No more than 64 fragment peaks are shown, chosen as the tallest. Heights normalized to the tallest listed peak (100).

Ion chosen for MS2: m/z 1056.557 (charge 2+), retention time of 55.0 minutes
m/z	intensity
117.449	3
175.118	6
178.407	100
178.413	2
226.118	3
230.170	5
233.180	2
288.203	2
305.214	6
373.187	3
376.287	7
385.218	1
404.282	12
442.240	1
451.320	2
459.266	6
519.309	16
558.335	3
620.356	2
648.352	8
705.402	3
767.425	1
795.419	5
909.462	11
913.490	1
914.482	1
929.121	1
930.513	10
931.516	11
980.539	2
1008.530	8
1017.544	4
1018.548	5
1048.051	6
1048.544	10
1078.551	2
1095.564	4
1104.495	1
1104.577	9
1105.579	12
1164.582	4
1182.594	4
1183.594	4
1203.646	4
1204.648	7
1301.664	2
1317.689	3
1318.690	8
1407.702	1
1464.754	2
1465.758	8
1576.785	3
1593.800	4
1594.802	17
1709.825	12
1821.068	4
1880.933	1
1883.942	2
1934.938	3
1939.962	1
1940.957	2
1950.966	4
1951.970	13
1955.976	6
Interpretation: [TMTpro]-VDEFNVSSPQFVGNLR [99%]
Chemical formula: C88[13C]7H147N23[15N]2O29
Matched intensity: 45%
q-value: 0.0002
Protein: Cyclin-H (CCNH, P51946)
Position in protein: 115-130
Protein's organism: Homo sapiens
Observed mass: 2111.099 Da
Order not shown by the fragments: P9-Q10, G13-N14
Labelled peaks: 175.118 [y1], 288.203 [y2], 305.214 [cleaved tag], 373.187 [PQF internal], 376.287 [a1], 385.218 [y3-NH3], 404.282 [b1], 442.240 [y4-NH3], 459.266 [y4], 519.309 [b2], 558.335 [y5], 620.356 [a3], 648.352 [b3], 705.402 [y6], 767.425 [a4], 795.419 [b4], 909.462 [b5], 913.490 [y8-NH3], 930.513 [y8], 931.516 [y8 M+1], 980.539 [a6], 1008.530 [b6], 1017.544 [y9], 1018.548 [y9 M+1], 1095.564 [b7], 1104.577 [y10], 1105.579 [y10 M+1], 1164.582 [b8-H2O], 1182.594 [b8], 1183.594 [b8 M+1], 1203.646 [y11], 1317.689 [y12], 1407.702 [b10], 1464.754 [y13], 1576.785 [y14-NH3], 1593.800 [y14]

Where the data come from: Origin (species): Homo sapiens. Cleaved with trypsin. Measured on Orbitrap Fusion Lumos (HCD).